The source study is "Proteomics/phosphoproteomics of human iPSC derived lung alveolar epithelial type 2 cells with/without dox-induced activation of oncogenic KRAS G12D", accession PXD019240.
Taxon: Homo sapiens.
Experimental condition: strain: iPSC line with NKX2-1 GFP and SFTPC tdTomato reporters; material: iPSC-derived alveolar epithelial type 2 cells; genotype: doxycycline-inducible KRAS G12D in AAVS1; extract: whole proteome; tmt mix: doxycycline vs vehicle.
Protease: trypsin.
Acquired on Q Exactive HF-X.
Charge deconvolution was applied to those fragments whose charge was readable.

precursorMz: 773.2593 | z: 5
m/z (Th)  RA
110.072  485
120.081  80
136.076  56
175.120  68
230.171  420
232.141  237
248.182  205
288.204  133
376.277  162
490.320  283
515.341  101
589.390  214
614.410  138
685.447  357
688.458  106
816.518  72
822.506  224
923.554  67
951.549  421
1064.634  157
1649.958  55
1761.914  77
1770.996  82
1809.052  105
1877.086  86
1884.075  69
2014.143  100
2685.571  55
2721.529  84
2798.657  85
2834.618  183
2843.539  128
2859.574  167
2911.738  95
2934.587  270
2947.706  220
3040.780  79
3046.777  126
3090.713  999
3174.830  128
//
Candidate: [+229.1629]-ALTVAHELLC[+57.0215]NK[+229.1629]PEEEK[+229.1629]ALLVQVVNK[+229.1629] (prob. 0.99)
Mods: a TMT 6/10/11-plex tag on the N-terminus, carbamidomethylation on C10, a TMT 6/10/11-plex tag on K12, a TMT 6/10/11-plex tag on K17 and a TMT 6/10/11-plex tag on K26; Elemental formula: C162[13C]16H301N39[15N]4O48S; Monoisotopic mass: 3861.2573 Da; Mass error: +0.7 ppm; Intensity explained: 61%; Backbone bonds with an ion: 16 of 25; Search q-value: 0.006; Taxon: Homo sapiens; Precursor neutral mass: 3861.260 Da; Residues whose order the peaks leave open: A1-T3, C10-K12, P13-A18
What each peak is:
* 110.07 = imm(H)
* 230.17 = tag ion
* 376.28 = y1
* 490.32 = y2
* 515.34 = b3
* 589.39 = y3
* 614.41 = b4
* 685.45 = b5
* 688.46 = y4
* 816.52 = y5
* 822.51 = b6
* 923.55 = a7
* 951.55 = b7
* 1064.63 = b8
* 1809.05 = b12
* 2685.57 = y17
* 2721.53 = b18
* 2798.66 = y18
* 2834.62 = b19
* 2911.74 = y19
* 2947.71 = b20
* 3040.78 = y20
* 3046.78 = b21
* 3174.83 = b22